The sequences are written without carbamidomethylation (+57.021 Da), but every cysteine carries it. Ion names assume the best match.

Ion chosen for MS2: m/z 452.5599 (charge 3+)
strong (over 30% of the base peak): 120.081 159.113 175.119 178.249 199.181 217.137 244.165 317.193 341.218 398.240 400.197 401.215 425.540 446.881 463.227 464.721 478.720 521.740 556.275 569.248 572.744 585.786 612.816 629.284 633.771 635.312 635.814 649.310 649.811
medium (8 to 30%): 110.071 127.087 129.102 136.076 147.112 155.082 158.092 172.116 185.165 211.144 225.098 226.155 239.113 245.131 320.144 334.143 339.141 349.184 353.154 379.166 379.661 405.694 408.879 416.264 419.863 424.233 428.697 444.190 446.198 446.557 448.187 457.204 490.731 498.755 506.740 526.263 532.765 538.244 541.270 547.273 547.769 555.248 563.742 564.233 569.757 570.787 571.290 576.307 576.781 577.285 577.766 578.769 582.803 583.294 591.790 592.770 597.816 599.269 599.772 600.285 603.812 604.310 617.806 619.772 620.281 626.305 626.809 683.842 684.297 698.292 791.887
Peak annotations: y1 +R at 175.119; y3 +SS at 349.184; y4 +N at 463.227; y5 +I at 576.307; y7 2+ +E[Cation:Ca]L at 428.697; y8 2+ +G at 457.204; y9 2+ +V at 506.740; y10 2+ +V at 556.275; y11 2+ +L at 612.816; y11 3+ at 408.879; b2 +ML at 245.131; y1-NH3 at 158.092; y4-NH3 at 446.198; y10-H2O 2+ at 547.273; y10-NH3 2+ at 547.769; y11-H2O 2+ at 603.812; y11-NH3 2+ at 604.310; a2 at 217.137; prec-H2O 3+ at 446.557; prec-NH3 3+ at 446.881; int LIN at 341.218
Possible identities:
1) MLVVGELINSSR plus a calcium ion in place of two protons (+37.947 Da), site not determined: probable
Precursor neutral mass: 1354.658 Da

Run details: This one is from Moorella thermoacetica ATCC 39073. Recorded for this sample: strain: ATCC 39073. Digestion was done with trypsin. Mass spectrometer: Orbitrap Fusion Lumos. Fragmentation method: HCD.